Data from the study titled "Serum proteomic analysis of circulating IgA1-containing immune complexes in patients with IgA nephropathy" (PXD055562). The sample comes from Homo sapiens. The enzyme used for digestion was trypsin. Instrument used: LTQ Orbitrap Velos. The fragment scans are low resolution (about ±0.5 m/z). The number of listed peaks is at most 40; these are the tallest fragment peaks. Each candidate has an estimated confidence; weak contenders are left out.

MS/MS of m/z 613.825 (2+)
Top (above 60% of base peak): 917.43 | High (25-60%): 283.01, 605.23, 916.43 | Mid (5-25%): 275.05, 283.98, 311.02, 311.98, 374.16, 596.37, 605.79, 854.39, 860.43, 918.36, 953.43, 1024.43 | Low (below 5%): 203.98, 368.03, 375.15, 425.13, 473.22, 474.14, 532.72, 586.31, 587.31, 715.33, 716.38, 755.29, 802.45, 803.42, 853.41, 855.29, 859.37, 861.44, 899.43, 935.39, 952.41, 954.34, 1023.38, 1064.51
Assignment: YFVDVEAQKK, probable
Monoisotopic mass: 1225.6343 Da | Intensity explained: 39% | Backbone bonds with an ion: 2 of 9 | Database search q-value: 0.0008 | From protein: Protein FAM186A (FAM186A, A6NE01) | Position in protein: 2105-2114 | Organism: Homo sapiens | Observed mass: 1225.635 Da | Stretches of unproven order: Y1-F2, V3-Q8
Labelled peaks:
275.05,y2
283.01,a2
311.02,b2
586.31,y5-NH3
605.23,precursor-H2O++
605.79,precursor-NH3++
899.43,y8-NH3
916.43,y8
935.39,b8-NH3
952.41,b8